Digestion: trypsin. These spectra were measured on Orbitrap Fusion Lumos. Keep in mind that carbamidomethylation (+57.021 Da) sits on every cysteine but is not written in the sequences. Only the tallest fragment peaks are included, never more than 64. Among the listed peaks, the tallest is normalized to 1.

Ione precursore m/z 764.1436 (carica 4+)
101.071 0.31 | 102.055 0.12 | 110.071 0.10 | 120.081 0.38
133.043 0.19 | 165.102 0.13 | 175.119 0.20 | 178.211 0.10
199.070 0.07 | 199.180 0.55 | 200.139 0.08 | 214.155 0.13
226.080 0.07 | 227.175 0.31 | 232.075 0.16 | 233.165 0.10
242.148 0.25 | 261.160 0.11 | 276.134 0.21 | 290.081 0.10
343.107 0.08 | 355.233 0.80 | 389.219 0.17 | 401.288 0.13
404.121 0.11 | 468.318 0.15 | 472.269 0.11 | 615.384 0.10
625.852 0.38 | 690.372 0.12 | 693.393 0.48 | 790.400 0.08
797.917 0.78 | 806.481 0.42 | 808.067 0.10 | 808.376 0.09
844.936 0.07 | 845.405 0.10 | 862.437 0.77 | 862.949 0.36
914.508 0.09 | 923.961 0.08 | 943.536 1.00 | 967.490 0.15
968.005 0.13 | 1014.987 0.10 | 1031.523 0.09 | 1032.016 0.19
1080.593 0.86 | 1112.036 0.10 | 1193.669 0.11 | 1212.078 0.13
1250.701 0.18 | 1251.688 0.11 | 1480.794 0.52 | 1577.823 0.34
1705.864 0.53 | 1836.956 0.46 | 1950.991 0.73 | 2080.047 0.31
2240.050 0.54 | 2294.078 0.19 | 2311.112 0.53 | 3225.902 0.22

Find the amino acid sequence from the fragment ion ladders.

At charge 4+, a precursor m/z of 764.1436 gives a neutral mass of 3052.545 Da.

y ions read from the C-terminal end; the starting point is water plus a proton (19.018):
y1 175.119: +156.101 = R
y3 401.288: +226.169 = a mass that would fit L/I + L/I
y5 693.393: +292.105 = perhaps E + Y (order unknown)
y6 806.481: +113.088 = L/I
y7 943.536: +137.055 = H
y8 1080.593: +137.057 = H
y9 1193.669: +113.076 = L/I
y10 1250.701: +57.032 = G
y12 1480.794: +230.093 = perhaps E + T, or M + V (order unknown)
y 1836.956: +356.162 = a stretch that the mass alone does not identify
y 1950.991: +114.035 = N
y 2080.047: +129.056 = E
y 2311.112: +231.065 = perhaps A + C(+57.02) (order unknown)
End of the y ladder to MH+: 742.44 = a stretch that the mass alone does not identify

Starting from a proton (1.007), the b series reads from the N-terminus:
b2 227.175: +226.168 = a mass that would fit L/I + L/I
b3 355.233: +128.058 = Q
b4 468.318: +113.085 = L/I
b5 615.384: +147.066 = F

The complement of y 2311.112 lies 128.06 from b 615.384: Q

From these steps alone: [226.168]QLFQ[231.065]EN[356.162][230.093]GLHHL[292.105][226.169]R. L is written for L/I.

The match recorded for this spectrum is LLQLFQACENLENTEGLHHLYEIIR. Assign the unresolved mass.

- LL: calculated 226.168, observed 226.168
- AC[Carbamidomethyl]: calculated 231.068, observed 231.065
- LEN: calculated 356.170, observed 356.162
- TE: calculated 230.090, observed 230.093
- YE: calculated 292.106, observed 292.105
- II: calculated 226.168, observed 226.169
Its calculated mass is 3052.544 Da, and the precursor gives 3052.545.

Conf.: secure, 99%
Fragment assignments: y1 at 175.119, y3 at 401.288, y5 at 693.393, y6 at 806.481, y7 at 943.536, y7²⁺ at 472.269, y8 at 1080.593, y9 at 1193.669, y10 at 1250.701, y10²⁺ at 625.852, y11²⁺ at 690.372, y12 at 1480.794, y13²⁺ at 797.917, y14²⁺ at 862.437, y15 at 1836.956, y16 at 1950.991, y17 at 2080.047, y18 at 2240.050, y19 at 2311.112, b2 at 227.175, b3 at 355.233, b4 at 468.318, b5 at 615.384, y13-NH3 at 1577.823, y14-H2O at 1705.864, y16-NH3²⁺ at 967.490, y17-H2O²⁺ at 1031.523, y17-NH3²⁺ at 1032.016, y18-NH3²⁺ at 1112.036, y19-NH3 at 2294.078, a2 at 199.180, int(LQ-CO) at 214.155, int(AC) at 232.075, int(LF-CO) at 233.165, int(LQ) at 242.148, int(LF) at 261.160, int(FQ) at 276.134, int(CE) at 290.081, int(QLF) at 389.219, int(CEN) at 404.121, imm. Q at 101.071, imm. E at 102.055, imm. H at 110.071, imm. F at 120.081, imm. C(cam) at 133.043